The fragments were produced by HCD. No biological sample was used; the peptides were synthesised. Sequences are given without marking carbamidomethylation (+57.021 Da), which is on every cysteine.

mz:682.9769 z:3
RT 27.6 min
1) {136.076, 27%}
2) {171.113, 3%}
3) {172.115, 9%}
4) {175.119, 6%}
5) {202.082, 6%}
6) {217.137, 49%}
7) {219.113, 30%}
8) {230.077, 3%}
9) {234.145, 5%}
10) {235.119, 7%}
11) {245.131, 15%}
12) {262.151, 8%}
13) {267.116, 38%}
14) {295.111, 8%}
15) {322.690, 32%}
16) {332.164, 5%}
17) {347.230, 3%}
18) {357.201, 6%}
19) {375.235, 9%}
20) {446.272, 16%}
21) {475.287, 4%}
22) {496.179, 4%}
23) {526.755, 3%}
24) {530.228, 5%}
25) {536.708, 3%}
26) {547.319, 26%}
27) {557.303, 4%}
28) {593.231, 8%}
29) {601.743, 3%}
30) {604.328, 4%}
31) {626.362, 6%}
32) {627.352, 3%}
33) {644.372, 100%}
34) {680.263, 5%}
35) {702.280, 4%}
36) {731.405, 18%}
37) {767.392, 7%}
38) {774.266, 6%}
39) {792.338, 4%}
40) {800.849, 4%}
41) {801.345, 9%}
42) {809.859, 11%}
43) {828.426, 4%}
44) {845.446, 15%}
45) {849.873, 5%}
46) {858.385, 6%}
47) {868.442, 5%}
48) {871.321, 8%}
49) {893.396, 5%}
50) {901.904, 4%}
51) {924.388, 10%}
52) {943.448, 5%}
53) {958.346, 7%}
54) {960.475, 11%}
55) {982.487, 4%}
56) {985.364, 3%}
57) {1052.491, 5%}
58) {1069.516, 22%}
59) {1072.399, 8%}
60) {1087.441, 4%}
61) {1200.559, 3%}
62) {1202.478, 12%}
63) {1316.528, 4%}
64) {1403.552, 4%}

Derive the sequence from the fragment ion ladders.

The precursor m/z of 682.9769 at charge 3+ translates to a neutral mass of 2045.909 Da.

Start at 19.018 (water plus a proton) and follow the y series from the C-terminus:
y1 175.119: +156.101 = R
y2 262.151: +87.032 = S
y3 375.235: +113.084 = L/I
y4 446.272: +71.037 = A
y5 547.319: +101.047 = T
y6 644.372: +97.053 = P
y7 731.405: +87.033 = S
y8 845.446: +114.041 = N
y9 960.475: +115.029 = D
From the final y ion to the whole peptide (MH+): 1086.44 = an unresolved gap

The b-ion series, read from the N-terminus, with a start of 1.007 (one proton):
b2 245.131: +244.124 = a gap (could be F + P, or L/I + M, in either order)
b3 332.164: +87.033 = S
b ion 924.388: +592.224 = an unresolved gap
b ion 1202.478: +278.090 = a gap (could be D + Y, or F + M, or M + M(+15.99), in either order)
b ion 1316.528: +114.050 = N
b ion 1403.552: +87.024 = S

b 924.388 plus y 960.475 differs from the neutral mass plus two protons by 163.06 = Y

Together the steps give [244.124 Da]S[592.224 Da]YDNSPTALSR, with each open stretch written as its mass. L = Leu or Ile.

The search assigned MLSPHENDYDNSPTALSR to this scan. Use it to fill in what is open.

ML accounts for the 244.124 gap (calc. 244.125).
PHEND accounts for the 592.224 gap (calc. 592.224).
Its calculated mass is 2045.911 Da, and the precursor gives 2045.909.

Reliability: 0.99
Assignments: 644.372 [y6], 217.137 [a2], 322.690 [y6^2+], 136.076 [imm(Y)], 547.319 [y5], 731.405 [y7], 446.272 [y4], 845.446 [y8], 245.131 [b2], 1202.478 [b10], 809.859 [y14^2+], 960.475 [y9], 924.388 [b8], 375.235 [y3], 593.231 [b10-17^2+], 262.151 [y2], 235.119 [internal PH], 626.362 [y6-18], 357.201 [y7-18^2+], 858.385 [y15^2+], 202.082 [internal NS], 175.119 [y1], 943.448 [y9-17], 849.873 [y15-17^2+], 332.164 [b3], 893.396 [b16^2+], 496.179 [internal HEND], 702.280 [b12^2+], 828.426 [y8-17], 901.904 [y16^2+], 792.338 [b7-17], 1403.552 [b12], 800.849 [y14-18^2+], 1316.528 [b11], 627.352 [y6-17], 601.743 [b10^2+], 230.077 [internal ND]